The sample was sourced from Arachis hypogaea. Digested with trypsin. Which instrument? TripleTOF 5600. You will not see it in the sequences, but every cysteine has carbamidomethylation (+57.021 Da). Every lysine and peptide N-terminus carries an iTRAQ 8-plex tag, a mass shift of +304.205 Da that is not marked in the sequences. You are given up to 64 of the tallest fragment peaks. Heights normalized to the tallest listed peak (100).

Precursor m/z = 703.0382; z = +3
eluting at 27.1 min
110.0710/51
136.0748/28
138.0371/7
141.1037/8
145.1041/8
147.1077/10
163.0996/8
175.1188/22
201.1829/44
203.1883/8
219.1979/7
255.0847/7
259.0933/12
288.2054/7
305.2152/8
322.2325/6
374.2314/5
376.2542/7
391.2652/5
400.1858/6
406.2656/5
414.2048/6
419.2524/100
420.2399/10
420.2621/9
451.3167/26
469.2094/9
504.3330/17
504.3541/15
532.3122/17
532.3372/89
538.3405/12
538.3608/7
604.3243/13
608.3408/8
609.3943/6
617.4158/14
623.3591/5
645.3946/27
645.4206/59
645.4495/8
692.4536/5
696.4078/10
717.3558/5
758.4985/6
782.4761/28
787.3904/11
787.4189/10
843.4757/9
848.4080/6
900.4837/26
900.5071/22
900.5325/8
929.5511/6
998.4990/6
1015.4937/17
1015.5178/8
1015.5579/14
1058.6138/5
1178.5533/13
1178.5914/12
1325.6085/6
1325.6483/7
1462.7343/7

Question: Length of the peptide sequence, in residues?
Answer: Residue count: 15.

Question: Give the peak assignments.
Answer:
m/z 110.0710: imm. H
m/z 136.0748: imm. Y
m/z 175.1188: y1
m/z 305.2152: intact tag
m/z 391.2652: a1
m/z 419.2524: b1
m/z 504.3541: a2
m/z 532.3372: b2
m/z 604.3243: b7++
m/z 645.4206: b3
m/z 782.4761: b4
m/z 787.4189: y7
m/z 900.4837: y8
m/z 929.5511: b5
m/z 998.4990: y9-NH3
m/z 1015.5178: y9
m/z 1178.5914: y10
m/z 1325.6483: y11
m/z 1462.7343: y12

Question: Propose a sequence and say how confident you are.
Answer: NIIHFYN[Deamidated]LANQAVER
Confidence: almost certain

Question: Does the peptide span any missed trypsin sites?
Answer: None present.